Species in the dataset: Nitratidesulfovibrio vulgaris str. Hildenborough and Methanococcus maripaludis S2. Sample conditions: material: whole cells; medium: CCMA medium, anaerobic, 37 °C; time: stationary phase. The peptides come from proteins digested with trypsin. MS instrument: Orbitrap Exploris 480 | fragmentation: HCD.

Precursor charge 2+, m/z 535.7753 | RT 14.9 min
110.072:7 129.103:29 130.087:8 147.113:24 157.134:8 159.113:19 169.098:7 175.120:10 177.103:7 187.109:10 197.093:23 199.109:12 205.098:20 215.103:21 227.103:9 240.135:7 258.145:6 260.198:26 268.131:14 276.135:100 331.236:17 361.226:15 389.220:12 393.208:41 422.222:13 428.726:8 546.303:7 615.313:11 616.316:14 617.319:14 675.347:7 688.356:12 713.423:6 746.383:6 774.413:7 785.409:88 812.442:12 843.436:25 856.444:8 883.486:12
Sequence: (+42.01)-ATAPASHAFR, high, 99%
Mods: acetylation on the N-terminus | Chemical formula: C47H71N15O14 | Calculated monoisotopic mass: 1069.5305 Da | Precursor error: +5.2 ppm | Share of listed intensity explained: 38% | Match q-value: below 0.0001 | From protein: Chaperone protein HtpG (htpG, Q728G0) | Residues: 2-11 | Species: Nitratidesulfovibrio vulgaris | Neutral mass: 1069.536 Da
Peak identities:
175.120  y(1)
617.319  y(5)
688.356  y(6)
785.409  y(7)
393.208  y(7)++
856.444  y(8)
428.726  y(8)++
215.103  b(2)
197.093  b(2)-H2O
268.131  b(3)-H2O
187.109  a(2)
258.145  a(3)
240.135  APA internal
110.072  imm. H